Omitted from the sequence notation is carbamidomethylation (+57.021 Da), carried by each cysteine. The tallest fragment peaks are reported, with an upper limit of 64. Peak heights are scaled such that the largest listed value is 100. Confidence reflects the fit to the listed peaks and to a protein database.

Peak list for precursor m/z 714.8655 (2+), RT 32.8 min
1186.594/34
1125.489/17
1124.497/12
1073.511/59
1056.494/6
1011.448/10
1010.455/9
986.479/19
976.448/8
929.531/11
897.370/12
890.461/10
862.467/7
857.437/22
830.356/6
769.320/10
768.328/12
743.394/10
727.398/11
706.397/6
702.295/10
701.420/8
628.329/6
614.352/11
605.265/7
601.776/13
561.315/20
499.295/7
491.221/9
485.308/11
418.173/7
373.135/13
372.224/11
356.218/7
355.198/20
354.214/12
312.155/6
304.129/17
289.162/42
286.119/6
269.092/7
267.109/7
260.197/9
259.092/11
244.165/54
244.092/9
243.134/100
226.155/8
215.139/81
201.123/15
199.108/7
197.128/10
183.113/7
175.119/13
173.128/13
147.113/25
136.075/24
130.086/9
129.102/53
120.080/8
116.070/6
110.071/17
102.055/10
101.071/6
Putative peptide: LELSENEELQPK
Conf.: 0.99
Modifications: none
Chemical formula: C61H101N15O24
Precursor error: +1.4 ppm
Intensity explained: 61%
Marked peaks: 147.113 [y1], 244.165 [y2], 372.224 [y3], 485.308 [y4], 614.352 [y5], 743.394 [y6], 857.437 [y7], 986.479 [y8], 1073.511 [y9], 1186.594 [y10], 243.134 [b2], 356.218 [b3], 129.102 [y1-H2O], 130.086 [y1-NH3], 226.155 [y2-H2O], 354.214 [y3-H2O], 355.198 [y3-NH3], 1056.494 [y9-NH3], 215.139 [a2], 173.128 [internal-LS-CO], 183.113 [internal-LS-H2O], 201.123 [internal-LS], 244.092 [internal-EN], 259.092 [internal-EE], 373.135 [internal-ENE], 101.071 [Q immonium], 102.055 [E immonium]

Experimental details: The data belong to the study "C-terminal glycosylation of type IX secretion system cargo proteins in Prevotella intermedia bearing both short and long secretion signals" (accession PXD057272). Origin (species): Prevotella intermedia ATCC 25611 = DSM 20706. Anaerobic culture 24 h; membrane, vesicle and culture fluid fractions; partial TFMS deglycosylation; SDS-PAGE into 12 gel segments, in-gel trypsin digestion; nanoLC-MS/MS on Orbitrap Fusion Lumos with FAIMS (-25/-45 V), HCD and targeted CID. Sample details: strain: ATCC 25611; medium: brain-heart infusion and tryptic soy broth with hemin, vitamin K and cysteine; time: 24 h growth. Digested with trypsin. MS used: Orbitrap Fusion Lumos.